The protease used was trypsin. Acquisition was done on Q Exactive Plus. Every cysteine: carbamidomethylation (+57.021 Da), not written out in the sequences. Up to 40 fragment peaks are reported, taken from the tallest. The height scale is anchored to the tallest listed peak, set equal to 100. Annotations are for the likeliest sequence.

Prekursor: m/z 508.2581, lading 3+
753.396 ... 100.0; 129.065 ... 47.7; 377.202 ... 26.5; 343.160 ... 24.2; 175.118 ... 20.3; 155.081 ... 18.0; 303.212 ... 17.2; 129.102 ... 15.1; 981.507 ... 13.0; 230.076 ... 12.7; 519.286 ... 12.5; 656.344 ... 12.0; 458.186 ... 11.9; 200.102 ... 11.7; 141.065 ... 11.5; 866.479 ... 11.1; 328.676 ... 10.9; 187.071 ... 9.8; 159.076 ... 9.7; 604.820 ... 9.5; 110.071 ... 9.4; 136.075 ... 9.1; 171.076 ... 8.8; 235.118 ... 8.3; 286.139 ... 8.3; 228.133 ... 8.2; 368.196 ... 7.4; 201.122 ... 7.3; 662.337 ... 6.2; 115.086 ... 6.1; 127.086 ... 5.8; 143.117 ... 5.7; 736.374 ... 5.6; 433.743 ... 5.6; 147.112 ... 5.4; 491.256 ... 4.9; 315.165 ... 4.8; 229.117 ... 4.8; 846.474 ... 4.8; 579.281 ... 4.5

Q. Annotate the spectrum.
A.
110.071: immonium H
129.065: b2
159.076: AD-CO internal
175.118: y1
187.071: AD internal
200.102: b3
201.122: LD-CO internal
228.133: GGL internal
229.117: LD internal
230.076: DGG internal
235.118: PH internal
286.139: GLD internal
303.212: y2
328.676: y5²⁺
343.160: DGGL internal
368.196: y6-H2O²⁺
377.202: y6²⁺
433.743: y7²⁺
491.256: y8²⁺
519.286: y4
579.281: PHSEK internal
604.820: y11²⁺
656.344: y5
662.337: y12²⁺
736.374: y6-NH3
753.396: y6
866.479: y7
981.507: y8

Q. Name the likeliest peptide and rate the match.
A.
1) GAADGGLDIPHSEKR (near certain)